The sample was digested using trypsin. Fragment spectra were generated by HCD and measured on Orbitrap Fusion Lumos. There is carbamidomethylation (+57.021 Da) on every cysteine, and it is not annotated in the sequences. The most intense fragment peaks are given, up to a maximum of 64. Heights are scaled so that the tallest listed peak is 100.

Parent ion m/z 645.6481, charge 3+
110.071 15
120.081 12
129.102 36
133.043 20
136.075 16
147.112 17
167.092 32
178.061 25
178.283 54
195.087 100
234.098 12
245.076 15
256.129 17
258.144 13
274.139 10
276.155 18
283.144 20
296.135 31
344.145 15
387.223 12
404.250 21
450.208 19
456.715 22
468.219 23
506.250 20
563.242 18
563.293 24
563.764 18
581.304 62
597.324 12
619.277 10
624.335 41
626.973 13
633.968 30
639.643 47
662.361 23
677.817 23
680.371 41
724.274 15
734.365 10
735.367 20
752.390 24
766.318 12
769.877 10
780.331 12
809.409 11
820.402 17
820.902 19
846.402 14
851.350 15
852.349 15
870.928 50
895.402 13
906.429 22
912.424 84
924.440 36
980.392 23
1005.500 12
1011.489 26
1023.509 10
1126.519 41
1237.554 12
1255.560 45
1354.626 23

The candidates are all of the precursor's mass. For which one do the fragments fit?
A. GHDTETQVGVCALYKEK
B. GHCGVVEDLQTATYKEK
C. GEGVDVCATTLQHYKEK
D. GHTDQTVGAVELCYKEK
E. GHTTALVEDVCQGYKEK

Select E (GHTTALVEDVCQGYKEK). Matched ions (b and y): 6 for A, 6 for B, 3 for C, 7 for D and 26 for E.

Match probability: 0.99
Peak labels: H immonium at 110.07, y1-H2O at 129.10, C(cam) immonium at 133.04, Y immonium at 136.08, y1 at 147.11, a2 at 167.09, b2 at 195.09, ED internal at 245.08, TTA-H2O internal at 256.13, y2-H2O at 258.14, TTA internal at 274.14, y2 at 276.16, b3 at 296.14, VED internal at 344.15, y3-NH3 at 387.22, y3 at 404.25, b5-H2O at 450.21, y7^2 at 456.72, b5 at 468.22, y8^2 at 506.25, b6-H2O at 563.29, y9^2 at 563.76, b6 at 581.30, y10-H2O^2 at 619.28, y5 at 624.34, precursor-H2O^3 at 639.64, b7-H2O at 662.36, y11^2 at 677.82, b7 at 680.37, y12^2 at 734.37, y6-NH3 at 735.37, y6 at 752.39, y13^2 at 769.88, b8 at 809.41, y14^2 at 820.40, y14^2 isotope at 820.90, y15^2 at 870.93, y7-NH3 at 895.40, b9-H2O at 906.43, y7 at 912.42, b9 at 924.44, b10-H2O at 1005.50, y8 at 1011.49, b10 at 1023.51, y9 at 1126.52, y10-H2O at 1237.55, y10 at 1255.56, y11 at 1354.63